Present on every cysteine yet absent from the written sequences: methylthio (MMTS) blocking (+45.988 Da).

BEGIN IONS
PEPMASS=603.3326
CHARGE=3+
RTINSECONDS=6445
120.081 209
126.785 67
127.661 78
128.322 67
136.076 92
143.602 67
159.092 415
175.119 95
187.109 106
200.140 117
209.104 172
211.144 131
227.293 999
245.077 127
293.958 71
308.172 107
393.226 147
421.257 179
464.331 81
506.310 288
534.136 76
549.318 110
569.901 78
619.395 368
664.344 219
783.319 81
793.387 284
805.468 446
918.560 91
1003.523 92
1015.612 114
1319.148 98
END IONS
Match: HAVIQDEPLWIIFAR
Conf.: very high
Precursor mass error: -1.2 ppm | Precursor neutral mass: 1806.976 Da
Interpreted peaks:
175.12	y1
393.23	y3
506.31	y4
619.40	y5
805.47	y6
918.56	y7
1015.61	y8
209.10	b2
308.17	b3
421.26	b4
549.32	b5
664.34	b6
793.39	b7
1003.52	b9
211.14	internal PL
245.08	internal DE
120.08	immonium F
159.09	immonium W

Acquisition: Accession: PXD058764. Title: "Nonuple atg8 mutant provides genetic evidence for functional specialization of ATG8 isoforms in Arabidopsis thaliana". The biological material was derived from Arabidopsis thaliana. enzyme=trypsin. Spectra were acquired by HCD fragmentation; the instrument was Orbitrap Exploris 480.